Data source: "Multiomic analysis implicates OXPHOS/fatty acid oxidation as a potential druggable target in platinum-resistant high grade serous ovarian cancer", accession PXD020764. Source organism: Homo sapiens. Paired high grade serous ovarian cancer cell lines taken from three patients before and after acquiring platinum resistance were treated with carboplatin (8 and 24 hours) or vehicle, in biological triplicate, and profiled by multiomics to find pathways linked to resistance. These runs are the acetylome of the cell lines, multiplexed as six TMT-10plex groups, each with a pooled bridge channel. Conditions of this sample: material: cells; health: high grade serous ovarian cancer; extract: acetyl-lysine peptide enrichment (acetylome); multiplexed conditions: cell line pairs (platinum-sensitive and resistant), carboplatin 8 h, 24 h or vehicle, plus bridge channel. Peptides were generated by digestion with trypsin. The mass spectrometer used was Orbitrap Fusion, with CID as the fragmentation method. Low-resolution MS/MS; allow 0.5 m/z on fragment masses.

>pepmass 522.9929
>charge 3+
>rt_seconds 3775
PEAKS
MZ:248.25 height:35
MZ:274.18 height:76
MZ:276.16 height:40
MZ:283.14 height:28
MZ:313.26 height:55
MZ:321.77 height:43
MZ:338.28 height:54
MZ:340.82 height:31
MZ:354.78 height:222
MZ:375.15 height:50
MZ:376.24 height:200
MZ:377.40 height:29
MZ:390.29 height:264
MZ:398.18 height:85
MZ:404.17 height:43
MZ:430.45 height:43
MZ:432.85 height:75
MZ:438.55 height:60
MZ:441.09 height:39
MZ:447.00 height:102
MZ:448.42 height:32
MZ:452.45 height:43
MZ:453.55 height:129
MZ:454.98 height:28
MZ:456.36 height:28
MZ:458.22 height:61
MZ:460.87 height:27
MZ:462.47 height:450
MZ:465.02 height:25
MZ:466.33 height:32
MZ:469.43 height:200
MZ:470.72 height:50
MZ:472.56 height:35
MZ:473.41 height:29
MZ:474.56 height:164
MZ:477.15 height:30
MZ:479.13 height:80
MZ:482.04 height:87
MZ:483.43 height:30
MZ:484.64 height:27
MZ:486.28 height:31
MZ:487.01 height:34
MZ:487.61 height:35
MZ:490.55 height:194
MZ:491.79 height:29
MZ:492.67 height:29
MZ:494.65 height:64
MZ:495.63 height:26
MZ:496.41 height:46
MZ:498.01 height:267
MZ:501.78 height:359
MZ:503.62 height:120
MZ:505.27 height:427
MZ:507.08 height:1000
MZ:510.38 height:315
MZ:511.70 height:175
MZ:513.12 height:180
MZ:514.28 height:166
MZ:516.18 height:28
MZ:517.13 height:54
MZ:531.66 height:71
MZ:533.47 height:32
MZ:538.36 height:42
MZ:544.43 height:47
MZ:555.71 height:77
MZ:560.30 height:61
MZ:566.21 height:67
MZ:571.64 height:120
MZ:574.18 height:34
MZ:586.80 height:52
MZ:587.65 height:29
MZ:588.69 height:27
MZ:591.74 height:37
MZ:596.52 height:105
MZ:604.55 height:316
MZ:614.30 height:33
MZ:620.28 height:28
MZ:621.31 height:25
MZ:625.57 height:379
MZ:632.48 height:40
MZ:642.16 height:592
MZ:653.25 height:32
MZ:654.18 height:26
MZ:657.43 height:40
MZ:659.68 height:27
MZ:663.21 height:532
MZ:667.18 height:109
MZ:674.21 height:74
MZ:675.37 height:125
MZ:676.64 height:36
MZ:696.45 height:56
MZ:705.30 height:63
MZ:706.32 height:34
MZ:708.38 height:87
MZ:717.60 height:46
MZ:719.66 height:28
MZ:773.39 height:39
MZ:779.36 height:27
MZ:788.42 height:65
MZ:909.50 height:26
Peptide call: [+229.1629]-EVLHALK[+42.0106]EK[+229.1629]
Probability correct: 0.99
Calculated mass: 1565.9547 Da | Mass error: +1.4 ppm | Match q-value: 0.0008 | Source protein: m-AAA protease-interacting protein 1, mitochondrial (MAIP1, Q8WWC4) | Position in protein: 174-182 | Protein's organism: Homo sapiens
Ion assignments: y1 +K[+229.1629] (376.24), y2 +E (505.27), y3 +K[+42.0106] (675.37), y4 +L (788.42), y8++ (604.55), b2 +[+229.1629]-EV (458.22), b4 +LH (708.38), b4++ (354.78), b5 +A (779.36), b5++ (390.29), b6++ +L (447.00), b8++ +K[+42.0106]E (596.52), b8+++ or y8-NH3+++ (398.18), y1 isotope (377.40)